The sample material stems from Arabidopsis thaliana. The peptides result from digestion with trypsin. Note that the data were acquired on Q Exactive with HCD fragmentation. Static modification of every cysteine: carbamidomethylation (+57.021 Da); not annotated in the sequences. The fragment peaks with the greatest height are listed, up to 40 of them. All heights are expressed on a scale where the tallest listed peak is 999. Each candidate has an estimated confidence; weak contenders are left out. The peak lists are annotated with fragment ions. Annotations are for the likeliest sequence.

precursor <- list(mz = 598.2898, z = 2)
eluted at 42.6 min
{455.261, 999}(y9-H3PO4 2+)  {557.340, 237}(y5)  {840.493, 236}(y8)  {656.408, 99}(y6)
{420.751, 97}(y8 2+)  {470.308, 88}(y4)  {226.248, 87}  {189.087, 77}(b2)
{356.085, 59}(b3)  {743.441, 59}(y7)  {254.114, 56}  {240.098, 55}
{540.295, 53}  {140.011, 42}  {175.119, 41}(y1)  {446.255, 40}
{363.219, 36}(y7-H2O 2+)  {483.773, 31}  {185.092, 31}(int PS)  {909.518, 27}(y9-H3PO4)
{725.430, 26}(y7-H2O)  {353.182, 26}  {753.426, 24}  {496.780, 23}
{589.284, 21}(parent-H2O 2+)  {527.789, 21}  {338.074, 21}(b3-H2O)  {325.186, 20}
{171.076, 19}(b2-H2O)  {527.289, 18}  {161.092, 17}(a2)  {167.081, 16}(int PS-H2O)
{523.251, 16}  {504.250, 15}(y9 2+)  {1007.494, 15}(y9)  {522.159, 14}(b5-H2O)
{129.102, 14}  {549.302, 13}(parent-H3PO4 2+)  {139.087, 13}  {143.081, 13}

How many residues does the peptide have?
Its length is 11 residues.

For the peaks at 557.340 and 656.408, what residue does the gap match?
Delta = 99.068; match: valine (V) (residue mass 99.068).

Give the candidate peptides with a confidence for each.
STS[+79.9663]PSVSPVVR
Reliability: 0.99

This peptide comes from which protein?
Calmodulin-binding domain-containing protein (AXX17_At5g07580, A0A178UEC3), residues 162 to 172 (shared; other genes: 2).

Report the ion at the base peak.
The annotation at m/z 455.261 is y9-H3PO4 2+, which stands for the last 9 residues (SPSVSPVVR), charge 2+ after loss of phosphoric acid.